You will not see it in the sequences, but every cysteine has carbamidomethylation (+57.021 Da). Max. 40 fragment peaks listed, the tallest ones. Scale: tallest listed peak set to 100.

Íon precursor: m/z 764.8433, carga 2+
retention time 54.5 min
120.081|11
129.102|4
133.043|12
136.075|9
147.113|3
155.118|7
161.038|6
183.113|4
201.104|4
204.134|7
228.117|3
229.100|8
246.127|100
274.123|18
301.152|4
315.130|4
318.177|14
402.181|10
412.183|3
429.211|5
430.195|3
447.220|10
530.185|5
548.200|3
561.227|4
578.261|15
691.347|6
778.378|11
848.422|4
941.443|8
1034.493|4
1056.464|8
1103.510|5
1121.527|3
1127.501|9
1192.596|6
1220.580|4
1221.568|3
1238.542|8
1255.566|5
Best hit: CIQAN(deam)YSLMENGK (0.99)
Mods: deamidation on N5; Calculated monoisotopic mass: 1527.6698 Da; Precursor error: +1.5 ppm; Matched intensity: 77%; Protein: Apolipoprotein D (APOD, P05090); Location: 61-73; Precursor neutral mass: 1527.672 Da
Peak assignments:
ion	m/z
y1	147.11
y2	204.13
y3	318.18
y4	447.22
y5	578.26
y6	691.35
y7	778.38
y8	941.44
y9	1056.46
y10	1127.50
y11	1255.57
b2	274.12
b3	402.18
y1-H2O	129.10
y3-NH3	301.15
y4-H2O	429.21
y4-NH3	430.20
y5-NH3	561.23
y11-NH3	1238.54
a1	133.04
a2	246.13
int(QAN(deam))	315.13
Y immonium	136.08

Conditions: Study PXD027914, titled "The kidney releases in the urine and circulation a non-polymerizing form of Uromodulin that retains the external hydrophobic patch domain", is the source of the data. Organism of origin: Homo sapiens. Sample conditions: material: urine; method: Orbitrap Exploris 480, FAIMS 3 compensation voltages, 180 min gradient. Cleavage enzyme: trypsin. Fragmentation used: HCD.